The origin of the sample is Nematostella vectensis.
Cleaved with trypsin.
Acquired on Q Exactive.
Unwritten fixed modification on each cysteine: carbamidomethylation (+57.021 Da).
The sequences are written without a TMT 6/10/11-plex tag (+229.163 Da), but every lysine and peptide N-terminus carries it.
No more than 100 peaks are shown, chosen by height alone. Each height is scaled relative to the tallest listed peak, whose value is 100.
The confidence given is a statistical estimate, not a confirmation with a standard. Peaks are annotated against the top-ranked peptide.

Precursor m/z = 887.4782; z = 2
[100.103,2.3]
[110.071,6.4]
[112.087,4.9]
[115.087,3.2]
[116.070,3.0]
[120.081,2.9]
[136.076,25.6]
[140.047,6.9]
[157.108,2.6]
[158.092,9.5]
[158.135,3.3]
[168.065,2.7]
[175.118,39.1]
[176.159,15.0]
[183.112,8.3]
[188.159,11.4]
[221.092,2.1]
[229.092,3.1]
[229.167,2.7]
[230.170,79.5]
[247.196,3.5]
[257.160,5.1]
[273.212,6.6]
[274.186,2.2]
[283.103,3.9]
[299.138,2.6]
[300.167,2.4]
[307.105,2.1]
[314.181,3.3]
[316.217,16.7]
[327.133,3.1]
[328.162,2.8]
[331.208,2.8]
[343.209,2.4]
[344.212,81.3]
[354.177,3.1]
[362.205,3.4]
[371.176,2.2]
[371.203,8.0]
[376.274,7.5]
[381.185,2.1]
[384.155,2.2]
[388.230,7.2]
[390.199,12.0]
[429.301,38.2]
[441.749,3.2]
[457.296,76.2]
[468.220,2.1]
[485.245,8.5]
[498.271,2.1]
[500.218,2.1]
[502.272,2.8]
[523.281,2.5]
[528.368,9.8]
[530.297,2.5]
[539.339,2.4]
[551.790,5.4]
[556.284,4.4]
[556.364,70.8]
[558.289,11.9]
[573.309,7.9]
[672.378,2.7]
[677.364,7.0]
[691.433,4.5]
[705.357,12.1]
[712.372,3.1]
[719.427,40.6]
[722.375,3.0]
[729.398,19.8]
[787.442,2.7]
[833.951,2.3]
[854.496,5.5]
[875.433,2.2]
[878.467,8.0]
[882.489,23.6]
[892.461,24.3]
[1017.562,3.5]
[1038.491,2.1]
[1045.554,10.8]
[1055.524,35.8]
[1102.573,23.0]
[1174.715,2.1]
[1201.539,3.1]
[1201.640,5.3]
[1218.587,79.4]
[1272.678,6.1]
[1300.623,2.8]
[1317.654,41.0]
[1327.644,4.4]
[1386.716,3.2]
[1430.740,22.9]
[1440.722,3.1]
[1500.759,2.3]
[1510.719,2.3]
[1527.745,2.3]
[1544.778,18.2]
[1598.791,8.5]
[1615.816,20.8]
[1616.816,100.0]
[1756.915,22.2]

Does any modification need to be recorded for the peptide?
No.

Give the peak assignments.
imm(R-NH3) 112.087
imm(Y) 136.076
y1-H2O 157.108
y1-NH3 158.092
y1 175.118
int(YG) 221.092
int(NGG) 229.092
whole tag 230.170
y2-NH3 257.160
y2 274.186
int(YY-CO) 299.138
y3-NH3 314.181
a1 316.217
int(YY) 327.133
int(NGGV) 328.162
y3 331.208
b1 344.212
y4-NH3 371.203
int(YYG) 384.155
y4 388.230
a2 429.301
b2 457.296
y5-NH3 485.245
y5 502.272
a3 528.368
b3-NH3 539.339
y6-NH3 556.284
b3 556.364
y6 573.309
y7 672.378
a4 691.433
y8-NH3 712.372
b4 719.427
y8 729.398
a5 854.496
y9-NH3 875.433
p-H2O++ 878.467
b5 882.489
y9 892.461
a6 1017.562
y10-NH3 1038.491
b6 1045.554
y10 1055.524
b7 1102.573
b8 1201.640
y11 1218.587
b9 1272.678
y12-NH3 1300.623
y12 1317.654
b10 1386.716
y13 1430.740
b12 1500.759

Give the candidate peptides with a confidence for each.
NLVYYYGVANGGVR (0.99)

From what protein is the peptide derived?
Aminopeptidase (NEMVEDRAFT_v1g179195, A7RL33), residues 780 to 793.

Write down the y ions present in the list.
y1, y2, y3, y4, y5, y6, y7, y8, y9, y10, y11, y12 and y13.

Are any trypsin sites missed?
There are none.

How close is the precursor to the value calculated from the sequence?
+0.3 ppm, based on a calculated m/z of 887.4779.